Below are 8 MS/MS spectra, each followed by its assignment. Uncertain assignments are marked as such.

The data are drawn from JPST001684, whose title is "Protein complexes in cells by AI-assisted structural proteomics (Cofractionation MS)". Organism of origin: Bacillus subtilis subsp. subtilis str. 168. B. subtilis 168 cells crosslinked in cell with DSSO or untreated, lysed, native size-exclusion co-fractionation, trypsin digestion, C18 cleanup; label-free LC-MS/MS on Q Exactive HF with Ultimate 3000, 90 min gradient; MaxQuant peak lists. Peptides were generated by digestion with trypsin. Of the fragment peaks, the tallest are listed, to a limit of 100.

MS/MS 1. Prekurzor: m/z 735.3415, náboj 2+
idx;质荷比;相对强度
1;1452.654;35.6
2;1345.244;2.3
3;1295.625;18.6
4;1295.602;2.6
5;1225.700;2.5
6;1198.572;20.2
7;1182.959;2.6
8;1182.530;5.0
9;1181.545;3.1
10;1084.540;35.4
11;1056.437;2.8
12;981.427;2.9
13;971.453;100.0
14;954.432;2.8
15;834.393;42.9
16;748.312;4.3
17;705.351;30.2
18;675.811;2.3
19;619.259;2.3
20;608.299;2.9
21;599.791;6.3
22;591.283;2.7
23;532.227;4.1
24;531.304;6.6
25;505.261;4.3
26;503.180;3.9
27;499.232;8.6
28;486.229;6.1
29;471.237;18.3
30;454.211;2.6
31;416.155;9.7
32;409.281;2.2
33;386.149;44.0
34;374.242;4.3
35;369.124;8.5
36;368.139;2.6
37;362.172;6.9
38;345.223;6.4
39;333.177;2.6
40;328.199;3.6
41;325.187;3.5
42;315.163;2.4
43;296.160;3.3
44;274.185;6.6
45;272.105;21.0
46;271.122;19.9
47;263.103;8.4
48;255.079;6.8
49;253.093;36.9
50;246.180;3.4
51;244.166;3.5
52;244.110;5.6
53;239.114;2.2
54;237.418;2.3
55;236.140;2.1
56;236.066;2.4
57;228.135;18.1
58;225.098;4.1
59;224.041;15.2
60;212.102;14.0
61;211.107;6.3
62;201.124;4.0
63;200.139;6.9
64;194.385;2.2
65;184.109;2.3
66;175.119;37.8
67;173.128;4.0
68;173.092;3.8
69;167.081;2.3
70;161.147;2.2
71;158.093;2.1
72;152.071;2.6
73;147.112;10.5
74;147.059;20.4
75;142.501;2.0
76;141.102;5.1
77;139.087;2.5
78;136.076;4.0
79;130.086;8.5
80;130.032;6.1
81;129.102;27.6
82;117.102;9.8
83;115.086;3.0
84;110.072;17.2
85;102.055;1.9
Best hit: C[+71.0371]PNIHEC[+71.0371]WAVR - probable
What each peak is:
| m/z | ion |
|---|---|
| 102.055 | E immonium |
| 110.072 | H immonium |
| 147.059 | a1 |
| 158.093 | y1-NH3 |
| 175.119 | y1 |
| 184.109 | internal PN-CO |
| 200.139 | internal NI-CO |
| 212.102 | internal PN |
| 228.135 | internal NI |
| 244.110 | a2 |
| 272.105 | b2 |
| 274.185 | y2 |
| 325.187 | internal PNI |
| 328.199 | y3-NH3 |
| 345.223 | y3 |
| 368.139 | b3-H2O |
| 369.124 | b3-NH3 |
| 386.149 | b3 |
| 471.237 | a4 |
| 486.229 | y7 2+ |
| 499.232 | b4 |
| 531.304 | y4 |
| 591.283 | y9-NH3 2+ |
| 599.791 | y9 2+ |
| 619.259 | b5-NH3 |
| 705.351 | y5 |
| 748.312 | b6-NH3 |
| 834.393 | y6 |
| 954.432 | y7-NH3 |
| 971.453 | y7 |
| 1084.540 | y8 |
| 1181.545 | y9-NH3 |
| 1198.572 | y9 |
| 1295.625 | y10 |

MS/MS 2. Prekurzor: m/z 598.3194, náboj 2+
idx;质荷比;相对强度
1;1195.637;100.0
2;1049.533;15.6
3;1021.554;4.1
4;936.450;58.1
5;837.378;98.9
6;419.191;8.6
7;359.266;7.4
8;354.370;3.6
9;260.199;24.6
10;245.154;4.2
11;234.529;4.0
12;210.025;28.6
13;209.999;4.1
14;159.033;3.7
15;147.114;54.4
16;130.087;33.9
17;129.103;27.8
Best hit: TRETYADVIK - probable
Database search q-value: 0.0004
What each peak is:
| m/z | ion |
|---|---|
| 129.103 | y1-H2O |
| 130.087 | y1-NH3 |
| 147.114 | y1 |
| 260.199 | y2 |
| 359.266 | y3 |
| 419.191 | b7 2+ |
| 837.378 | b7 |
| 936.450 | b8 |
| 1049.533 | b9 |
| 1195.637 | precursor |

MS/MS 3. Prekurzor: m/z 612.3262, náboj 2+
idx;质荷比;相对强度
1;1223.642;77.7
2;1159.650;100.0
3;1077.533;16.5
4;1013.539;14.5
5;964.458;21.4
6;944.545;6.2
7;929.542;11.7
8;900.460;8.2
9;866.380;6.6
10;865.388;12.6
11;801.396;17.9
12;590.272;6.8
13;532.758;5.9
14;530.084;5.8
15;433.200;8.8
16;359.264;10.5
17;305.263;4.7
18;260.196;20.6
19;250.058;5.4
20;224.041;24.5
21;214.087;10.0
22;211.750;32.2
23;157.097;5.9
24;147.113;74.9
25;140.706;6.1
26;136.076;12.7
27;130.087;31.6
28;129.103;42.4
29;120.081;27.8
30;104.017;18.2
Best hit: FM(ox)ALRDDVLK - probable
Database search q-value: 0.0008
What each peak is:
| m/z | ion |
|---|---|
| 120.081 | F immonium |
| 129.103 | y1-H2O |
| 130.087 | y1-NH3 |
| 147.113 | y1 |
| 260.196 | y2 |
| 359.264 | y3 |
| 433.200 | b7 2+ |
| 865.388 | b7 |
| 900.460 | b8-CH4SO |
| 929.542 | y8 |
| 964.458 | b8 |
| 1013.539 | b9-CH4SO |
| 1077.533 | b9 |
| 1223.642 | precursor |

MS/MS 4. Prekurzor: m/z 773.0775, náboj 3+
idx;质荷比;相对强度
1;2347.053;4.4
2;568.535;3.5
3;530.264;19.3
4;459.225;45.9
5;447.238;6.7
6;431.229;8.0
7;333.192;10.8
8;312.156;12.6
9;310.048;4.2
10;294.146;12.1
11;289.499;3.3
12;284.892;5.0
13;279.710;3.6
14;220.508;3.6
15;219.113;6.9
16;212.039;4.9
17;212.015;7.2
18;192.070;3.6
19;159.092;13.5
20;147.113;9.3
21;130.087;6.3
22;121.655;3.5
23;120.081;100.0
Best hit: (pyro)-QTVFAVSTSETRPILTGVNWK - probable
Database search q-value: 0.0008
What each peak is:
| m/z | ion |
|---|---|
| 120.081 | F immonium |
| 130.087 | y1-NH3 |
| 147.113 | y1 |
| 159.092 | W immonium |
| 219.113 | internal FA |
| 294.146 | b3-H2O |
| 312.156 | b3 |
| 333.192 | y2 |
| 431.229 | a4 |
| 447.238 | y3 |
| 459.225 | b4 |
| 530.264 | b5 |

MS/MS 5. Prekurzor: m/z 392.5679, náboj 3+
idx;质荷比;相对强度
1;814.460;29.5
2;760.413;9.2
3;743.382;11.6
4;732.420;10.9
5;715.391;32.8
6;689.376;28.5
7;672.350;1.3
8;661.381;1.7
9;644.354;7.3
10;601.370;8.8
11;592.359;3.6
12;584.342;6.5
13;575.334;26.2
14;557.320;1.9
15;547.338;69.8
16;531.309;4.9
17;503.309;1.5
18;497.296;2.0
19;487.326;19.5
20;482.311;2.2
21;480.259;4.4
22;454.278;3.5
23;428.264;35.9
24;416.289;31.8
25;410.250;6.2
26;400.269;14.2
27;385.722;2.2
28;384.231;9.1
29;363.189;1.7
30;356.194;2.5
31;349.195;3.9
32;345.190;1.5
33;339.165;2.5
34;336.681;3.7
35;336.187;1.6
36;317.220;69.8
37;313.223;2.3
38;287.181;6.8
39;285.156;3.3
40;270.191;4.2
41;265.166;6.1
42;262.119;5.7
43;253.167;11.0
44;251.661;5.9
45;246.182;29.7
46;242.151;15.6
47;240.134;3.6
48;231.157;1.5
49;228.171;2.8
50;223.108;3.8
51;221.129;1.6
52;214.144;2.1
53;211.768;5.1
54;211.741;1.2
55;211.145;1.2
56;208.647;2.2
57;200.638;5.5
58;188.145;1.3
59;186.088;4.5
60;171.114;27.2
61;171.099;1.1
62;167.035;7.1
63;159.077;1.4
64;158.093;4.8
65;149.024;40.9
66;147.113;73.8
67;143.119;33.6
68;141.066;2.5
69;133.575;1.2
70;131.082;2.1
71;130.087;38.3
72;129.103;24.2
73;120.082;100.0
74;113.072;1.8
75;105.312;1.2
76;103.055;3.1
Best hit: LRGTFNAVAVK - confident
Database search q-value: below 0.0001
What each peak is:
| m/z | ion |
|---|---|
| 120.082 | F immonium |
| 129.103 | y1-H2O |
| 130.087 | y1-NH3 |
| 131.082 | internal GT-CO |
| 141.066 | internal GT-H2O |
| 143.119 | internal AV-CO |
| 147.113 | y1 |
| 158.093 | internal NA-CO |
| 159.077 | internal GT |
| 171.114 | internal AV |
| 186.088 | internal NA |
| 208.647 | y4 2+ |
| 228.171 | y2-H2O |
| 242.151 | internal AVA |
| 246.182 | y2 |
| 253.167 | b2-NH3 |
| 262.119 | internal FN |
| 270.191 | b2 |
| 285.156 | internal NAV |
| 317.220 | y3 |
| 336.187 | b6-H2O 2+ |
| 336.681 | b6-NH3 2+ |
| 345.190 | b6 2+ |
| 356.194 | internal NAVA |
| 400.269 | a4 |
| 410.250 | b4-H2O |
| 416.289 | y4 |
| 428.264 | b4 |
| 487.326 | y5 |
| 547.338 | a5 |
| 557.320 | b5-H2O |
| 575.334 | b5 |
| 584.342 | y6-NH3 |
| 601.370 | y6 |
| 661.381 | a6 |
| 672.350 | b6-NH3 |
| 689.376 | b6 |
| 732.420 | a7 |
| 743.382 | b7-NH3 |
| 760.413 | b7 |

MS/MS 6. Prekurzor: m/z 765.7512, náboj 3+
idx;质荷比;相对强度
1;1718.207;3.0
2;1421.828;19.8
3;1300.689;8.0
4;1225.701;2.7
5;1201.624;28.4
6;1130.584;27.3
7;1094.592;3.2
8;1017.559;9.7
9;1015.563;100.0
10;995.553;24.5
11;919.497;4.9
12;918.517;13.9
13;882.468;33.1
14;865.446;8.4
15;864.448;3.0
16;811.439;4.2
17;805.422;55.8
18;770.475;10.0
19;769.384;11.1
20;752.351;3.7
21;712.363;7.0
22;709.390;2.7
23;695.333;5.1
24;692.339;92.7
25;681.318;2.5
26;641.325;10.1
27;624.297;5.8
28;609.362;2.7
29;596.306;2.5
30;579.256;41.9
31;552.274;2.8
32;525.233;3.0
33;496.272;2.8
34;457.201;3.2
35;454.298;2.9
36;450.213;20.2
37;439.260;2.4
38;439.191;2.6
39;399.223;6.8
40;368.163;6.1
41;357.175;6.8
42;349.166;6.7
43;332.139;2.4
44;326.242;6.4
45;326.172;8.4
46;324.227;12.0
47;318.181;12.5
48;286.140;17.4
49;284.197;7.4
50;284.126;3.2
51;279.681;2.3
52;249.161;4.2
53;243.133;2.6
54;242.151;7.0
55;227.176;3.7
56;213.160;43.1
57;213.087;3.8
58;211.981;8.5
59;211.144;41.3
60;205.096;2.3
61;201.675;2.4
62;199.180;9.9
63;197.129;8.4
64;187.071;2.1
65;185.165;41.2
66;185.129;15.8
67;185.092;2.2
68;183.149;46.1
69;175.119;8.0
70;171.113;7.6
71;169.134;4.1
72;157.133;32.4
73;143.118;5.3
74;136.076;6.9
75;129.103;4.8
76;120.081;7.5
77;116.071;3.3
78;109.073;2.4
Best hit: ALGDANVAGIIVADPLIIETC[+71.0371]R - probable
What each peak is:
| m/z | ion |
|---|---|
| 143.118 | internal LG-CO |
| 157.133 | a2 |
| 171.113 | internal LG |
| 175.119 | y1 |
| 183.149 | internal PL-CO |
| 185.092 | internal DP-CO |
| 185.129 | b2 |
| 185.165 | internal IV-CO |
| 187.071 | internal DA |
| 199.180 | internal II-CO |
| 211.144 | internal PL |
| 213.087 | internal DP |
| 213.160 | internal IV |
| 227.176 | internal II |
| 242.151 | b3 |
| 243.133 | internal IE |
| 284.126 | internal ADP |
| 284.197 | internal GII |
| 286.140 | internal LGD |
| 324.227 | internal PLI |
| 326.172 | internal DPL |
| 326.242 | internal IIV |
| 332.139 | y2-NH3 |
| 349.166 | y2 |
| 357.175 | b4 |
| 399.223 | internal IVAD |
| 450.213 | y3 |
| 525.233 | b6-NH3 |
| 579.256 | y4 |
| 624.297 | b7-NH3 |
| 641.325 | b7 |
| 692.339 | y5 |
| 695.333 | b8-NH3 |
| 712.363 | b8 |
| 752.351 | b9-NH3 |
| 769.384 | b9 |
| 805.422 | y6 |
| 865.446 | b10-NH3 |
| 882.468 | b10 |
| 995.553 | b11 |
| 1015.563 | y8 |
| 1130.584 | y9 |
| 1201.624 | y10 |
| 1300.689 | y11 |

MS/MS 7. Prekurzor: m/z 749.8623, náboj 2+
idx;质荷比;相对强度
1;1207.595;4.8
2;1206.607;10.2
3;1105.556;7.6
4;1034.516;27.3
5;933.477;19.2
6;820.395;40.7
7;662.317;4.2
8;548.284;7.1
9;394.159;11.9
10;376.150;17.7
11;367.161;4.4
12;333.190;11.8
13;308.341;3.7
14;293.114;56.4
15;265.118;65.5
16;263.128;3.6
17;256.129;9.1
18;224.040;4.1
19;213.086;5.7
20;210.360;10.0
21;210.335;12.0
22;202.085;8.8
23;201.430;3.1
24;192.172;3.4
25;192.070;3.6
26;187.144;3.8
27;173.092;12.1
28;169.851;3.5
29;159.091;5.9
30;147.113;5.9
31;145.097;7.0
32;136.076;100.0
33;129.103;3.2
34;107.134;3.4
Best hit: YETATLASNSQWK - confident
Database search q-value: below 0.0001
What each peak is:
| m/z | ion |
|---|---|
| 129.103 | y1-H2O |
| 136.076 | Y immonium |
| 145.097 | internal TA-CO |
| 147.113 | y1 |
| 159.091 | W immonium |
| 173.092 | internal TA |
| 265.118 | a2 |
| 293.114 | b2 |
| 333.190 | y2 |
| 376.150 | b3-H2O |
| 394.159 | b3 |
| 548.284 | y4 |
| 662.317 | y5 |
| 820.395 | y7 |
| 933.477 | y8 |
| 1034.516 | y9 |
| 1105.556 | y10 |
| 1206.607 | y11 |

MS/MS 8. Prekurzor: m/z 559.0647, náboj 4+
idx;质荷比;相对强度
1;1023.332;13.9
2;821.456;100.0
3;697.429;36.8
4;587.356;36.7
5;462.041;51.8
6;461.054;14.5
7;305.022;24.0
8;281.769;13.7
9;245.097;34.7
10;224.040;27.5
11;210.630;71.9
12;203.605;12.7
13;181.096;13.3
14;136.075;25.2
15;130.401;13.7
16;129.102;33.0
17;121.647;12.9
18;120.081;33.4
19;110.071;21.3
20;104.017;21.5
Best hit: KNLIEVPM(ox)VGTTIPHEIIGR - possible
What each peak is:
| m/z | ion |
|---|---|
| 110.071 | H immonium |
| 587.356 | y5 |
| 697.429 | b6 |
| 821.456 | y7 |